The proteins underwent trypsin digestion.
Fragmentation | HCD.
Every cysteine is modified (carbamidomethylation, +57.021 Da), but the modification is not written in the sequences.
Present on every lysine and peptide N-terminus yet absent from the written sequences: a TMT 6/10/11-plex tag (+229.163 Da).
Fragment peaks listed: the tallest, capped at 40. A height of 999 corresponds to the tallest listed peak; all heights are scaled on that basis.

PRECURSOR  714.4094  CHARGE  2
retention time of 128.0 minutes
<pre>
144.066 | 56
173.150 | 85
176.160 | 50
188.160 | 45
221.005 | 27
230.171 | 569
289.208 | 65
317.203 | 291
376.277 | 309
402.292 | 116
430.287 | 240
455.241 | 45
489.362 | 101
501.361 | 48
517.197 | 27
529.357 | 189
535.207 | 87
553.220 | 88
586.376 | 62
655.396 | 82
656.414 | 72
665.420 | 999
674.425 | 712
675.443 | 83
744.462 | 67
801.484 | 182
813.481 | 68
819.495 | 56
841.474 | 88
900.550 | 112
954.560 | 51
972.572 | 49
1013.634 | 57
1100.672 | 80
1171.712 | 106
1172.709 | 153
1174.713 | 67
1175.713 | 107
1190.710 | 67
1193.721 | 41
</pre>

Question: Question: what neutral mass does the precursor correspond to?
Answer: Computed: 1426.804 Da. Method: (m/z − 1.00728) × 2.

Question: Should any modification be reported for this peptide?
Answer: Yes, it bears phosphorylation on S5.

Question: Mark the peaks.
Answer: 376.277 = y1, 489.362 = y2, 675.443 = y3, 317.203 = b1, 430.287 = b2, 529.357 = b3, 586.376 = b4, 744.462 = y4-98, 801.484 = y5-98, 900.550 = y6-98, 1013.634 = y7-98, 655.396 = b5-98, 841.474 = b6-98, 954.560 = b7-98, 289.208 = a1, 402.292 = a2, 501.361 = a3, 665.420 = parent-98^2, 230.171 = intact tag

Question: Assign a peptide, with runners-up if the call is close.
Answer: SLVGS[Phospho]WLK
Conf.: 0.99